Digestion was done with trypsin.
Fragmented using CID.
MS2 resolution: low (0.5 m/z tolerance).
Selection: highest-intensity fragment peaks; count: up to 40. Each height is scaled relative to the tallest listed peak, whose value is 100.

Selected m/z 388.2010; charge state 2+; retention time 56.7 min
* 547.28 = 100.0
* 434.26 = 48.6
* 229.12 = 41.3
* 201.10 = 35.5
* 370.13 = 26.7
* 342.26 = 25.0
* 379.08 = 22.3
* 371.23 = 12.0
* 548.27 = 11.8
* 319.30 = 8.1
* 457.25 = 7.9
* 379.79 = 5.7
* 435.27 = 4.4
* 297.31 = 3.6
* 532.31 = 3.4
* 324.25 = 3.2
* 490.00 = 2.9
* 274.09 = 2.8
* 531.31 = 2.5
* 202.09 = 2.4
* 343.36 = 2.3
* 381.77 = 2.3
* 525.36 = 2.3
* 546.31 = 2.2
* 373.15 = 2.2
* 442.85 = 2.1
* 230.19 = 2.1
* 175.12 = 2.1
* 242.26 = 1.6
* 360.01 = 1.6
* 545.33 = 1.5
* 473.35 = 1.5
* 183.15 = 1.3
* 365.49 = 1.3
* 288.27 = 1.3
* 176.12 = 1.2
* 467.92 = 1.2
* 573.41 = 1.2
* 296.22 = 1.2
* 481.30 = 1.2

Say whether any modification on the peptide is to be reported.
No modifications to list.

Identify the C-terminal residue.
The residue is arginine (R).

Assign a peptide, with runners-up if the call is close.
DLLDGSR
Reliability: 95%
Other contenders: none found

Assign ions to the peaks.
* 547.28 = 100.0 y5
* 434.26 = 48.6 y4
* 229.12 = 41.3 b2
* 201.10 = 35.5 a2
* 370.13 = 26.7 ?
* 342.26 = 25.0 b3
* 379.08 = 22.3 p-H2O 2+
* 371.23 = 12.0 ?
* 548.27 = 11.8 y5 iso1
* 319.30 = 8.1 y3
* 457.25 = 7.9 b4
* 379.79 = 5.7 ?
* 435.27 = 4.4 y4 iso1
* 297.31 = 3.6 ?
* 532.31 = 3.4 ?
* 324.25 = 3.2 b3-H2O
* 490.00 = 2.9 ?
* 274.09 = 2.8 ?
* 531.31 = 2.5 ?
* 202.09 = 2.4 ?
* 343.36 = 2.3 ?
* 381.77 = 2.3 ?
* 525.36 = 2.3 ?
* 546.31 = 2.2 ?
* 373.15 = 2.2 ?
* 442.85 = 2.1 ?
* 230.19 = 2.1 ?
* 175.12 = 2.1 y1
* 242.26 = 1.6 ?
* 360.01 = 1.6 ?
* 545.33 = 1.5 ?
* 473.35 = 1.5 ?
* 183.15 = 1.3 ?
* 365.49 = 1.3 ?
* 288.27 = 1.3 ?
* 176.12 = 1.2 ?
* 467.92 = 1.2 ?
* 573.41 = 1.2 ?
* 296.22 = 1.2 ?
* 481.30 = 1.2 ?

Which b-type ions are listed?
b2, b3 and b4.

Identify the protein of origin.
Kinesin-like protein 6 (A0A8W8N6P7), residues 141 to 147; it is shared, with other genes numbering 1.